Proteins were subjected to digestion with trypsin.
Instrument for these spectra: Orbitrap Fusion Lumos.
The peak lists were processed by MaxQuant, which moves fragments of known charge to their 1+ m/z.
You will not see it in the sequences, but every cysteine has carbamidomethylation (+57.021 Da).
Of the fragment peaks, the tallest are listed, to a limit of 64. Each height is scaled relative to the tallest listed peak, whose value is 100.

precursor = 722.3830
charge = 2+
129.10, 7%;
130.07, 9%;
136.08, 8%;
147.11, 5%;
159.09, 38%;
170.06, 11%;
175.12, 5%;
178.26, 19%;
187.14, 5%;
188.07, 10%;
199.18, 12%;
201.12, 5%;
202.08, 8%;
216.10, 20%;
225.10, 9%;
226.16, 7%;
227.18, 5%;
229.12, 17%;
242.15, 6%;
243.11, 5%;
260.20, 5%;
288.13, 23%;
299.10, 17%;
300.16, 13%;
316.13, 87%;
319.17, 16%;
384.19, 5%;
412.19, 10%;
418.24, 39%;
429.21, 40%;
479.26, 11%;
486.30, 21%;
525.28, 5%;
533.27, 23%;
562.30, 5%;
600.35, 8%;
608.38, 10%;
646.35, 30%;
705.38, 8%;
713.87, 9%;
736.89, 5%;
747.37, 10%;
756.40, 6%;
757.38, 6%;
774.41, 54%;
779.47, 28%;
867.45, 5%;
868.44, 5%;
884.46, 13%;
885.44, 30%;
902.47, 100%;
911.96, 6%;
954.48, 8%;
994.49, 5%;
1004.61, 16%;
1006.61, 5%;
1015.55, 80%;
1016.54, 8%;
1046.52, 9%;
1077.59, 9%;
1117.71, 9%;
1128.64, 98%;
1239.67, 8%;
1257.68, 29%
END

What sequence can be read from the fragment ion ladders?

Precursor at m/z 722.3830 and 2+, hence neutral mass 1442.751 Da.

In the y series, reading runs from the C-terminus and begins at water plus a proton (19.018):
y1 175.12: +156.10 = R
y3 319.17: +144.05 = a gap consistent with G + S
y4 418.24: +99.07 = V
y5 533.27: +115.03 = D
y6 646.35: +113.08 = L/I
y7 774.41: +128.06 = Q
y8 902.47: +128.06 = Q
y9 1015.55: +113.08 = L/I
y10 1128.64: +113.09 = L/I
y11 1257.68: +129.04 = E
Step from the final y ion to the whole peptide (MH+): 186.08 = W

The b-ion series, read from the N-terminus, with a start of 1.007 (one proton):
b2 316.13: +315.12 = a gap consistent with E + W
b3 429.21: +113.08 = L/I

Putting the steps together: WELLQQLDV[gap 144.05]R. This is not a full sequence. Mass does not tell L from I, so L stands for either.

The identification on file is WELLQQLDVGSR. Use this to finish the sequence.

Gap 144.05 -> GS (144.053)
The peptide's calculated mass is 1442.752 Da.

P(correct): 99%
Marked peaks: 175.12 y1 | 319.17 y3 | 418.24 y4 | 533.27 y5 | 646.35 y6 | 774.41 y7 | 902.47 y8 | 1015.55 y9 | 1128.64 y10 | 1257.68 y11 | 316.13 b2 | 429.21 b3 | 756.40 y7-H2O | 757.38 y7-NH3 | 884.46 y8-H2O | 885.44 y8-NH3 | 1239.67 y11-H2O | 288.13 a2 | 713.87 precursor-NH3^2 | 199.18 int LL-CO | 201.12 int LD-CO | 227.18 int LL | 229.12 int LD | 242.15 int LQ | 159.09 imm(W)